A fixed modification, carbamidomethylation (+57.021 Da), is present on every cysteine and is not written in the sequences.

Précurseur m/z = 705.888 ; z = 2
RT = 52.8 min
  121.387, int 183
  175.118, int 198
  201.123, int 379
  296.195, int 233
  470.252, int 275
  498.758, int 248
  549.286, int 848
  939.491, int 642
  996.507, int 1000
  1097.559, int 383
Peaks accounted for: 175.118 is y1 +R; 939.491 is y9; 470.252 is y9 2+; 996.507 is y10 +G; 498.758 is y10 2+; 1097.559 is y11 +T; 549.286 is y11 2+; 201.123 is b2 +VT; 296.195 is b3-H2O
Suggested sequence: VTITGPSHTIASAR (good)
Modified residues: none
Calculated mass: 1409.7627 Da
Intensity explained: 96%
Bond coverage: 5 of 13
Measured neutral mass: 1409.761 Da

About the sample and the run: The sample is from Chlamydomonas reinhardtii. Peptides were produced with trypsin as the protease. The spectra were recorded on Orbitrap Fusion.